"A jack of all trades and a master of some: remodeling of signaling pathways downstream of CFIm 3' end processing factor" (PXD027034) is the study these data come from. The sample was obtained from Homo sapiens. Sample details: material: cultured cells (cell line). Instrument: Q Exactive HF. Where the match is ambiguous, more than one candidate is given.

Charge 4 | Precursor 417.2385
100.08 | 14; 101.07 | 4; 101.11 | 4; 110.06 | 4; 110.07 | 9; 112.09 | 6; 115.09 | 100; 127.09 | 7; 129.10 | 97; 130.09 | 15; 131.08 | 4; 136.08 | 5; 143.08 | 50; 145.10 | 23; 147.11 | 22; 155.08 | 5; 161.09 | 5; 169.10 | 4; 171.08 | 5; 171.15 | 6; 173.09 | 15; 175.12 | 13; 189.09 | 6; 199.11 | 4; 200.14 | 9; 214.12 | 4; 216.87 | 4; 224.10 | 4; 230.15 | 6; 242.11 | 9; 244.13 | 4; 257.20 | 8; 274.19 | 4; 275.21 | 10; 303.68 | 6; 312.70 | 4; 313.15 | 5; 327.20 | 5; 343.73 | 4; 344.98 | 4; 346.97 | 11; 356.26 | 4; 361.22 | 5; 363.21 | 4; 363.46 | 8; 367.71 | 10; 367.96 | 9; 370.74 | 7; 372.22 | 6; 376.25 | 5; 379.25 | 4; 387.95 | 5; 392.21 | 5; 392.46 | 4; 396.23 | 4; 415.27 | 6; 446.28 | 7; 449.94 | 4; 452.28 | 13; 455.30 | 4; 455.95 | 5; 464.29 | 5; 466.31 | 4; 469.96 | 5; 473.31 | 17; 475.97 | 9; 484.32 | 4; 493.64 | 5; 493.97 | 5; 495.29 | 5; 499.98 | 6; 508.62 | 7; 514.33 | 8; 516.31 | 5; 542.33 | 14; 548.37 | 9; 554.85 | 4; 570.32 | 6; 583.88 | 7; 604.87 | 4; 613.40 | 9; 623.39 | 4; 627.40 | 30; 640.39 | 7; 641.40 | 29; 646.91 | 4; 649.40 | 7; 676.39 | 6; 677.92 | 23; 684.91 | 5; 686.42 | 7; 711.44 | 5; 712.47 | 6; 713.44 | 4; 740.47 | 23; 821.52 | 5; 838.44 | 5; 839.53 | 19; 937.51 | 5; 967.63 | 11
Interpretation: AAATSAKKVVVS[Phospho]PTKK
Confidence: confident, 99%
Next best: -
PTMs: phosphorylation on S12 | Chemical formula: C70H129N20O24P | Matched intensity: 64% | Bonds covered: 9 of 15 | Protein match: Nucleolin (NCL, P19338) | Taxon: Homo sapiens | Stretches of unproven order: S5-K8, V10-S12
Peak annotations: {"147.11": "y(1)", "275.21": "y(2)", "376.25": "y(3)", "473.31": "y(4)", "838.44": "y(7)", "937.51": "y(8)", "676.39": "y(12)²⁺", "508.62": "y(14)³⁺", "143.08": "b(2)", "214.12": "b(3)", "129.10": "y(1)-H2O", "130.09": "y(1)-NH3", "257.20": "y(2)-H2O", "455.30": "y(4)-H2O", "542.33": "y(5)-H3PO4", "641.40": "y(6)-H3PO4", "740.47": "y(7)-H3PO4", "370.74": "y(7)-H3PO4²⁺", "839.53": "y(8)-H3PO4", "967.63": "y(9)-H3PO4", "484.32": "y(9)-H3PO4²⁺", "548.37": "y(10)-H3PO4²⁺", "583.88": "y(11)-H3PO4²⁺", "627.40": "y(12)-H3PO4²⁺", "677.92": "y(13)-H3PO4²⁺", "713.44": "y(14)-H3PO4²⁺", "115.09": "a(2)", "145.10": "int(AT-CO)", "155.08": "int(AT-H2O)", "161.09": "int(TS-CO)", "171.08": "int(TS-H2O)", "173.09": "int(AT)", "189.09": "int(TS)", "199.11": "int(PT)", "200.14": "int(AK)", "230.15": "int(TK)", "244.13": "int(AAT)", "327.20": "int(PTK)", "356.26": "int(KKV)", "415.27": "int(SAKK)", "101.11": "immonium K"}